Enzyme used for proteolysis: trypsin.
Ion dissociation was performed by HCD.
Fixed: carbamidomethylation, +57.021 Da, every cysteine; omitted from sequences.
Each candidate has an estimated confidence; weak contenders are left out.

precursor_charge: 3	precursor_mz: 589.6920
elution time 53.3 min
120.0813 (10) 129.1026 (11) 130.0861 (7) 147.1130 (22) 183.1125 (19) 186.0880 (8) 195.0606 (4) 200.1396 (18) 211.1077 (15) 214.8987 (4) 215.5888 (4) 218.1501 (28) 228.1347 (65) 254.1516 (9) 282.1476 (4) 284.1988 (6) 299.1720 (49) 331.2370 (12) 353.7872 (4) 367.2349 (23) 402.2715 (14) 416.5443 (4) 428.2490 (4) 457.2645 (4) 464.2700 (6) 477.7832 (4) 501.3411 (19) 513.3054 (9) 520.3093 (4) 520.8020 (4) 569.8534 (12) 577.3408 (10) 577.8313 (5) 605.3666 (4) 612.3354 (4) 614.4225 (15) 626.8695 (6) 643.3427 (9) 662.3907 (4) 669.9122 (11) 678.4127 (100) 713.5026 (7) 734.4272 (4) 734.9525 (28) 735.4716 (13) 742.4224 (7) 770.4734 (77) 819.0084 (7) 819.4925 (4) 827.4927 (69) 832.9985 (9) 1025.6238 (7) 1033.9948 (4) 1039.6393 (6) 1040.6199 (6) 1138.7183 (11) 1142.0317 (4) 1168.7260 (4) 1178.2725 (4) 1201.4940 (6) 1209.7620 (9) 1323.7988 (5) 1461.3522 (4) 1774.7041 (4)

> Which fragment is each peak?
mz,ion
678.4127,y12²⁺
770.4734,y14²⁺
827.4927,y15²⁺
228.1347,b2
299.1720,b3
218.1501,y2
734.9525,y13²⁺
147.1130,y1
501.3411,y5
200.1396,a2
211.1077,b2-NH3
614.4225,y6
402.2715,y4
331.2370,y3
129.1026,y1-H2O
120.0813,immonium F
186.0880,int(NA)
130.0861,y1-NH3
284.1988,int(IVA)
282.1476,b3-NH3

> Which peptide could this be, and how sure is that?
LNALPRQFNVIVALAK 99%